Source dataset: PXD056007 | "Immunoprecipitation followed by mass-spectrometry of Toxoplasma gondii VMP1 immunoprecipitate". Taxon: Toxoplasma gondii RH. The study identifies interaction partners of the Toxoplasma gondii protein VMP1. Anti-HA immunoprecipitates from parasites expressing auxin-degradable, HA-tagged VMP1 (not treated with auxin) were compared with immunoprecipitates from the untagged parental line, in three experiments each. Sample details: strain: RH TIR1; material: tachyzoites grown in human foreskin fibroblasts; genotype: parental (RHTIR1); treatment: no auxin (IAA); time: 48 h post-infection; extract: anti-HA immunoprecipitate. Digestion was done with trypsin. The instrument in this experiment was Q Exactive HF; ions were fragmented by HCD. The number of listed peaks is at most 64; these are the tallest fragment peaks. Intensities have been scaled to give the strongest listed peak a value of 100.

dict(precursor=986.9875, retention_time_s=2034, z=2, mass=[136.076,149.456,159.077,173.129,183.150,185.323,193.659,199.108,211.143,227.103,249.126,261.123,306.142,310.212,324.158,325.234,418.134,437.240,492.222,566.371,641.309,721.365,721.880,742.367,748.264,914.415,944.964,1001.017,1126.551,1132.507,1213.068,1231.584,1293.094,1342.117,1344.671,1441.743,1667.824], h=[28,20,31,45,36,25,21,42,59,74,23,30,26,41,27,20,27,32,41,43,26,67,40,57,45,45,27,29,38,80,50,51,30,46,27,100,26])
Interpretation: SAFPEPLVFAGDHIC(+57.02)ANK, 99%
Calculated monoisotopic mass: 1971.9513 Da
Precursor error: +4.6 ppm
Share of listed intensity explained: 42%
Bond coverage: 9 of 17
Neutral mass: 1971.960 Da
Order not shown by the fragments: S1-A2, P4-E5, F9-A10, G11-D12, H13-I14, C15-K18
What each peak is: 159.077 (b2), 306.142 (b3), 310.212 (internal PLV), 437.240 (internal PEPL), 492.222 (y4), 721.365 (y13++), 742.367 (b7), 914.415 (y8), 1132.507 (y10), 1231.584 (b12), 1344.671 (y12), 1441.743 (y13), 1667.824 (y15)